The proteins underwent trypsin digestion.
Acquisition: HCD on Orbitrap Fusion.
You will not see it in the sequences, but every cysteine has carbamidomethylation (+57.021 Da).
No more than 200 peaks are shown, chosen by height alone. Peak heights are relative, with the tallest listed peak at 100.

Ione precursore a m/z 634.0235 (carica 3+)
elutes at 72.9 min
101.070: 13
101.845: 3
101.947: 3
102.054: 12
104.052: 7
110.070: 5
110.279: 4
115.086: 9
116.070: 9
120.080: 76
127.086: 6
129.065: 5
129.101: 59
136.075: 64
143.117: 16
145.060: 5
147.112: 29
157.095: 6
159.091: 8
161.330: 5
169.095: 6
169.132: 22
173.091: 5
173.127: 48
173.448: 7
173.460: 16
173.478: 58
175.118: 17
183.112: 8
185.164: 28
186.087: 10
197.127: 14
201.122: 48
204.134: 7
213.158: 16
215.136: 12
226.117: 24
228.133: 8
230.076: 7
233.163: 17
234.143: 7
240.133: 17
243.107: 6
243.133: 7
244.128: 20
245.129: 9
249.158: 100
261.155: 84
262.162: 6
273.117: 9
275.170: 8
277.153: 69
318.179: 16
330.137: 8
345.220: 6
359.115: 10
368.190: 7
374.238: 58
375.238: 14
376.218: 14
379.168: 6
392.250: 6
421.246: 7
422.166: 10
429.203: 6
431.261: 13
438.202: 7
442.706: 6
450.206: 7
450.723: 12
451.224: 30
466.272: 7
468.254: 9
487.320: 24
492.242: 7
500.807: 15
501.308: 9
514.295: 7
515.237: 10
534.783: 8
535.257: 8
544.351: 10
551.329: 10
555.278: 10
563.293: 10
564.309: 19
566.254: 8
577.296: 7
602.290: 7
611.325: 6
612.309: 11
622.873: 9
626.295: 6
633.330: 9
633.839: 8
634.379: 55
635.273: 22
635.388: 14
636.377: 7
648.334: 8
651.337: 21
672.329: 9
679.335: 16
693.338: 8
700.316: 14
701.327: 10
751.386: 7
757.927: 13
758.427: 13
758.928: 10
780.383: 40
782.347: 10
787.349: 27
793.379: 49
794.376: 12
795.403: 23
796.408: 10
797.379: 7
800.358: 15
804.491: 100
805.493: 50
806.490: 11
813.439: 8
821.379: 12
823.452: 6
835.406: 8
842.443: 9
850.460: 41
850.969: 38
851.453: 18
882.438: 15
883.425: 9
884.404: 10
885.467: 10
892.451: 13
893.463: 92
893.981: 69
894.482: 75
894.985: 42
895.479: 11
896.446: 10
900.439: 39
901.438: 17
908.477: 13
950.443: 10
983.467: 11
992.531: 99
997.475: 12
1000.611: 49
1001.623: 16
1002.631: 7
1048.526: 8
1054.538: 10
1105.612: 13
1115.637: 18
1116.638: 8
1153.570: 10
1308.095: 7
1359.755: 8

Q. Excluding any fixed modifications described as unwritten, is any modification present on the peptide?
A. Nope.

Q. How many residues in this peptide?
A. It has 18 residues.

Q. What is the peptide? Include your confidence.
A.
  ISGQGVDKDPVGLFILNK 99%

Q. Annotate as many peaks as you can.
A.
- 147.112: y1
- 261.155: y2
- 374.238: y3
- 487.320: y4
- 804.491: y7
- 1000.611: y9
- 500.807: y9 2+
- 1115.637: y10
- 757.927: y14 2+
- 850.460: y16 2+
- 893.981: y17 2+
- 201.122: b2
- 900.439: b9
- 450.723: b9 2+
- 997.475: b10
- 1153.570: b12
- 577.296: b12 2+
- 129.101: y1-H2O
- 244.128: y2-NH3
- 813.439: y15-NH3 2+
- 885.467: y17-NH3 2+
- 183.112: b2-H2O
- 240.133: b3-H2O
- 368.190: b4-H2O
- 882.438: b9-H2O
- 173.127: a2
- 243.107: int GQG
- 273.117: int SGQ
- 318.179: int GLF
- 330.137: int SGQG
- 431.261: int GLFI
- 514.295: int PVGLF
- 101.070: imm Q
- 120.080: imm F
- 375.238: y3 isotope
- 501.308: y9 2+ isotope
- 758.427: y14 2+ isotope
- 758.928: y14 2+ 2nd isotope
- 805.493: y7 isotope
- 806.490: y7 2nd isotope
- 850.969: y16 2+ isotope
- 894.482: y17 2+ isotope
- 894.985: y17 2+ 2nd isotope
- 895.479: y17 2+ 3rd isotope
- 901.438: b9 isotope
- 1001.623: y9 isotope
- 1002.631: y9 2nd isotope
- 1116.638: y10 isotope
Likely co-fragmented peptide: YLVLENYIGGK (2+, m/z 634.85): y2 204.134, b2 277.153, b3 376.218, y6 651.337, y7 780.383, y8 893.463, y9 992.531, y10 1105.612